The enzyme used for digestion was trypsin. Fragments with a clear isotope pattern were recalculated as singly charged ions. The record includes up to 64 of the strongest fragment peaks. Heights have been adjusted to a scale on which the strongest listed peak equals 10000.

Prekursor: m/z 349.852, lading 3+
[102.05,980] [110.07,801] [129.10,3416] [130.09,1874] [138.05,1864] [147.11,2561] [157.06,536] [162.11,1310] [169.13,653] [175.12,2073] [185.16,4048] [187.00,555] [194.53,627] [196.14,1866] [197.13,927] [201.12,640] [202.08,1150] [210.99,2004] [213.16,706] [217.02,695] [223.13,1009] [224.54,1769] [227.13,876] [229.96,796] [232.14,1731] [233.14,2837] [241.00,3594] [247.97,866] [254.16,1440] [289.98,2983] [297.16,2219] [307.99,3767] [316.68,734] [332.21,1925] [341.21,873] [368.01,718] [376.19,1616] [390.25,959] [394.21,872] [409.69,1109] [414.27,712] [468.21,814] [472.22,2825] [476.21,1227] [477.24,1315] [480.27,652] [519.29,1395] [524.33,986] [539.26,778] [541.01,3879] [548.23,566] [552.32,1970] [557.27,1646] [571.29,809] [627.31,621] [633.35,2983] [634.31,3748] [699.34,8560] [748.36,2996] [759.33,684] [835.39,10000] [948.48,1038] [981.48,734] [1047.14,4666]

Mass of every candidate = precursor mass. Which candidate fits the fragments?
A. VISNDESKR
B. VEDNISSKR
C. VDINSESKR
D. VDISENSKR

A, peptide VISNDESKR.

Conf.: 99%
Assignments:
  175.12 y1
  390.25 y3
  519.29 y4
  634.31 y5
  748.36 y6
  835.39 y7
  948.48 y8
  213.16 b2
  409.69 y7-NH3(2+)
  185.16 a2
  102.05 immonium E